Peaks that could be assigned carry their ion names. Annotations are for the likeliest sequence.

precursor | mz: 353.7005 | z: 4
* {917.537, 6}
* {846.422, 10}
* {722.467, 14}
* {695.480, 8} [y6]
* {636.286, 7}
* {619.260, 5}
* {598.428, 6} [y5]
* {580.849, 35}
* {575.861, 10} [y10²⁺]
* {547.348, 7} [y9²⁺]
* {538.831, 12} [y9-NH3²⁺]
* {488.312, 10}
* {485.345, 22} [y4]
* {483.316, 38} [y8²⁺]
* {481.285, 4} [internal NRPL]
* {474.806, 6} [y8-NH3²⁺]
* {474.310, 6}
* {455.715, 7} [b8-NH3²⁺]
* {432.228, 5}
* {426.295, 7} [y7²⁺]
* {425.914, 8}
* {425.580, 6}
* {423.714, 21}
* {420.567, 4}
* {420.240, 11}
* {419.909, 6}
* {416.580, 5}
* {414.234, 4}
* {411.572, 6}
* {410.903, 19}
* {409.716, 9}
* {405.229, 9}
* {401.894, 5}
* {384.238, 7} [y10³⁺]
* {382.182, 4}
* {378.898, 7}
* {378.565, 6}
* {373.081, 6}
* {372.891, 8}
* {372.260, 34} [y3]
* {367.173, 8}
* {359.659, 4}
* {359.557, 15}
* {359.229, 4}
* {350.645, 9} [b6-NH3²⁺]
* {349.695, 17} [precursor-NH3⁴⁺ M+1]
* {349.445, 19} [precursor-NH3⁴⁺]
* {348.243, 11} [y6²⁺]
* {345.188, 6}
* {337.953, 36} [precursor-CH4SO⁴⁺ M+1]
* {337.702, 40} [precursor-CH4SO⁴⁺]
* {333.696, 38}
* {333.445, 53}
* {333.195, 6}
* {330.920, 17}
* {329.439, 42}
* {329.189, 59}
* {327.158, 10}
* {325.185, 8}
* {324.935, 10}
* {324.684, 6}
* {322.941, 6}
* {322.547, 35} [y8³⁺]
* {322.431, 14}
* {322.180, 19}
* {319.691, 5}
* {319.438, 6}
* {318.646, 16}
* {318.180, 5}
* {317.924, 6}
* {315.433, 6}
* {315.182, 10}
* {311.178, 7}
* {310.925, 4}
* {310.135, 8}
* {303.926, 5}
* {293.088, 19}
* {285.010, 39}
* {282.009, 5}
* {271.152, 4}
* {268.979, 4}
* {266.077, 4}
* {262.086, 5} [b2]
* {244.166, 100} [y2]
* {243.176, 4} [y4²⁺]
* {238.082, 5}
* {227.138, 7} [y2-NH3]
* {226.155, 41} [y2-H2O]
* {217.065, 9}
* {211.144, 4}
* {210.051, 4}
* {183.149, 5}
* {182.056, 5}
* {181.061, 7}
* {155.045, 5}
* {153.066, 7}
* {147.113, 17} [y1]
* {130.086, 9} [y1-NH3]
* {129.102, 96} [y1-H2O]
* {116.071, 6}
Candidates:
  M[Oxidation]NGQNRPLIKPK | 99%
Mods: oxidation on M1
Mass error: -2.6 ppm
Explained intensity: 44%
Stretches of unproven order: M1-N2

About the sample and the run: Sampled organism(s): Homo sapiens. Digestion protease: trypsin. Ions fragmented via HCD.